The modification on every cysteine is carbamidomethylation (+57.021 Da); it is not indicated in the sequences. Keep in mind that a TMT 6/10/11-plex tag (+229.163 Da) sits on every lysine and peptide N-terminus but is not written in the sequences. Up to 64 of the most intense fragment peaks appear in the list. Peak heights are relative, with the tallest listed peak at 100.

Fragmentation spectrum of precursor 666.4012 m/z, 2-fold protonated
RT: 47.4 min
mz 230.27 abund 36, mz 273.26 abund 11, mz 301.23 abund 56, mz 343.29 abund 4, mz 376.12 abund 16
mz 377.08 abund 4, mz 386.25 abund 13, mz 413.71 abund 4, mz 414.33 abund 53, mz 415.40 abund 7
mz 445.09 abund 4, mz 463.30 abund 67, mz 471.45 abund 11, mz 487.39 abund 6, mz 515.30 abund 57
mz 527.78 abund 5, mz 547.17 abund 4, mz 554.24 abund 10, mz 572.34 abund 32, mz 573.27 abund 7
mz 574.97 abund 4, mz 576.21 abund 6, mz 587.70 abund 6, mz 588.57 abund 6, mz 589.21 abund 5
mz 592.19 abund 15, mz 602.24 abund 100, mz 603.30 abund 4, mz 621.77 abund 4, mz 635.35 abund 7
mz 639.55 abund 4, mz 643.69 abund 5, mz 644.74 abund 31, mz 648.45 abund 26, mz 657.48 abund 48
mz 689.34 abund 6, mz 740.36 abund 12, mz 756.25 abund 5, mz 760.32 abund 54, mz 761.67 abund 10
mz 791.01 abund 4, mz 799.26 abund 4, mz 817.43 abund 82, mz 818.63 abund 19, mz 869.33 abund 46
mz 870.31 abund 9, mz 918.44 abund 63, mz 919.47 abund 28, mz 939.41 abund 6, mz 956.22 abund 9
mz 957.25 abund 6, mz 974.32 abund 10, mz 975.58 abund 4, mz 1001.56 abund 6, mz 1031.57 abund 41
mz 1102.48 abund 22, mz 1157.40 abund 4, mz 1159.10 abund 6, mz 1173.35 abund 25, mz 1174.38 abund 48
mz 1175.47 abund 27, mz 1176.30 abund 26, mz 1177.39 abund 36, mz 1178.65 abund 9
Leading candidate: ALTGPAESK - almost certain
Mods: only the fixed ones
Monoisotopic mass: 1330.7862 Da
Precursor error: +1.2 ppm
Neutral mass: 1330.788 Da
Cleavage: one end was not made by the enzyme
Order not fixed by the main ion series: P5-A6
Assignments: 376.12 y1 | 463.30 y2 | 592.19 y3 | 760.32 y5 | 817.43 y6 | 918.44 y7 | 1031.57 y8 | 301.23 b1 | 414.33 b2 | 515.30 b3 | 572.34 b4 | 740.36 b6 | 869.33 b7 | 554.24 b4-H2O | 273.26 a1 | 386.25 a2 | 487.39 a3 | 657.48 p-H2O 2+ | 377.08 y1 isotope | 415.40 b2 isotope | 573.27 b4 isotope | 870.31 b7 isotope | 919.47 y7 isotope

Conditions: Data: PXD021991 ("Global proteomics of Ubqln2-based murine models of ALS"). The study covers Homo sapiens and Mus musculus. Conditions of this sample: material: hippocampus; tmt channels: Ubqln2 knockout and wild type littermates mixed; method: TMT10-plex SPS-MS3, Orbitrap Fusion; fraction: 7. For digestion, trypsin was used. The fragments were produced by CID. Fragments were measured at unit resolution, so match them within 0.5 m/z.